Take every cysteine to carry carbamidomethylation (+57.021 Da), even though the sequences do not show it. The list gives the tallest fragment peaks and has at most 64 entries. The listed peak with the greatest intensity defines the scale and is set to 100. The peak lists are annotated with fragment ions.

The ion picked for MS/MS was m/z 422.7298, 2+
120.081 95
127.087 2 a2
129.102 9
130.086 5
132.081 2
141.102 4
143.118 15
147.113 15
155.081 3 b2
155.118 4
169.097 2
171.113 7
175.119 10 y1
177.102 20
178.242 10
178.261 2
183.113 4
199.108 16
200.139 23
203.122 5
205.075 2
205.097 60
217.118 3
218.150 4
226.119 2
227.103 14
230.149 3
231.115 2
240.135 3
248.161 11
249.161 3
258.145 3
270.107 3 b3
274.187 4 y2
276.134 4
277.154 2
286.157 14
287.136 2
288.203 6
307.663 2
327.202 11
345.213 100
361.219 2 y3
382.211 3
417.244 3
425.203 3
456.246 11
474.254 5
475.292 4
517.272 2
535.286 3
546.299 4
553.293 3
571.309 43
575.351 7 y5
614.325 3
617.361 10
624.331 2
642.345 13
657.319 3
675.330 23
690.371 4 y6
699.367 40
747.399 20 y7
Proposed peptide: PGDTISVR, probability 70%

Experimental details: Sample organism: Moorella thermoacetica ATCC 39073. Sample details: strain: ATCC 39073. The digestion used trypsin. Setup: Orbitrap Fusion Lumos, HCD.